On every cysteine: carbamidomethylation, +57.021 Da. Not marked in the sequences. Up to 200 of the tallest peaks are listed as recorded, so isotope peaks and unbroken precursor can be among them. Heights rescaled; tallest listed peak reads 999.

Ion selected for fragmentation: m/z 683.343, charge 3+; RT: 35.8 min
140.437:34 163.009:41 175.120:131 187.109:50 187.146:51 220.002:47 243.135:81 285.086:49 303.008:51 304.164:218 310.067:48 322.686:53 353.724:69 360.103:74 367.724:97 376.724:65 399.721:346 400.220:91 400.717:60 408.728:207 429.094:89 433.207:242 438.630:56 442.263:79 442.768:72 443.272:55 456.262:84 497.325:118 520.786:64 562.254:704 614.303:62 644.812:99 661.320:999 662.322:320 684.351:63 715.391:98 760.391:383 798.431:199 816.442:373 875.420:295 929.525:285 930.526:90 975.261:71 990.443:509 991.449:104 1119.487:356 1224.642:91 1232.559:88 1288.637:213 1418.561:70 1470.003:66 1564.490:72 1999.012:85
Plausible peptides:
#1 LRVQM[Oxidation]ATLEDDVVEEER (prob. 99%)
Chemical formula: C84H142N24O33S
Calculated monoisotopic mass: 2046.9892 Da
Cleavages seen: 13 of 16
Residues whose order the peaks leave open: L1-Q4
Interpreted peaks:
y1 175.120
LE internal 243.135
y2 304.164
b5++ 322.686
b7-H2O++ 399.721
b7-H2O++ 13C 400.220
b7++ 408.728
y3 433.207
b8-H2O++ 456.262
b4 497.325
b9-H2O++ 520.786
y4 562.254
b11++ 644.812
y5 661.320
y5 13C 662.322
b6 715.391
y6 760.391
b7-H2O 798.431
b7 816.442
y7 875.420
b8 929.525
b8 13C 930.526
y8 990.443
y8 13C 991.449
y9 1119.487
y10 1232.559
b11 1288.637

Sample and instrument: Derived from Homo sapiens. Peptides were generated by digestion with trypsin. The spectra were recorded with HCD fragmentation.